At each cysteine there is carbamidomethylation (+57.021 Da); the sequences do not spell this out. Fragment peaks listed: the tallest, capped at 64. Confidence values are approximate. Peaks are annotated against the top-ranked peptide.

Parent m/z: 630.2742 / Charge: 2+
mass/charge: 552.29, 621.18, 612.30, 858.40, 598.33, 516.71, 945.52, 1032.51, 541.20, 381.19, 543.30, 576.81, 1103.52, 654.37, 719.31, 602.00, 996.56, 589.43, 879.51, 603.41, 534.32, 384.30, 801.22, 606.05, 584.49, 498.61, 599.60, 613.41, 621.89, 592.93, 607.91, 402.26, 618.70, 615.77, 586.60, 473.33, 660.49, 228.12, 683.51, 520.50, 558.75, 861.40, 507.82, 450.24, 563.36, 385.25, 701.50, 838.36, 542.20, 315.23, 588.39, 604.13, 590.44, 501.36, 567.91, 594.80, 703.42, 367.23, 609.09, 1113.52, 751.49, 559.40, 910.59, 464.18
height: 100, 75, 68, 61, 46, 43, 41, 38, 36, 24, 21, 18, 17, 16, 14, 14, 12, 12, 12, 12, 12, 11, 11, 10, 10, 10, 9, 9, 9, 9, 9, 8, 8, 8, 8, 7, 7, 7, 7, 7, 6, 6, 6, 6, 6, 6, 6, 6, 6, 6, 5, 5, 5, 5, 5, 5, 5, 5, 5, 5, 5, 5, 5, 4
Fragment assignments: 381.19: y3 | 541.20: y4 | 654.37: y5 | 801.22: y6 | 858.40: y7 | 945.52: y8 | 473.33: y8^2 | 1032.51: y9 | 516.71: y9^2 | 1103.52: y10 | 552.29: y10^2 | 602.00: y11^2 | 228.12: b3 | 315.23: b4 | 402.26: b5 | 719.31: b8 | 879.51: b9 | 1113.52: b11 | 543.30: y10-18^2 | 592.93: y11-18^2 | 384.30: b5-18 | 588.39: b7-18 | 701.50: b8-18 | 861.40: b9-18 | 621.18: p-18^2 | 542.20: y4 13C
Possible identities:
* GVASSGM(ox)ICSM(ox)K (confidence 0.99)
Modifications: oxidation on M7 and oxidation on M11
Elemental formula: C48H86N14O19S3
Precursor error: -1.4 ppm
Intensity explained: 61%
Backbone bonds with an ion: 10 of 11
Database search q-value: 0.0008
Species: Staphylococcus aureus

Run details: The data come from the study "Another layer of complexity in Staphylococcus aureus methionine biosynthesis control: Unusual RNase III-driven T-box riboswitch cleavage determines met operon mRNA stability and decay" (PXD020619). The sample originates from Staphylococcus aureus subsp. aureus str. Newman. The study examines how a T-box riboswitch and RNase III/RNase J-mediated RNA decay control the methionine biosynthesis operon metICFE-mdh in Staphylococcus aureus. For proteomics, bacteria grown in chemically defined medium without methionine were given methionine and sampled over time, both for label-free protein quantification and for protein half-life determination by a SILAC-style heavy/light arginine and lysine medium switch. Proteins were subjected to digestion with trypsin. The peptide ions were fragmented by CID. Low-resolution MS/MS; allow 0.5 m/z on fragment masses.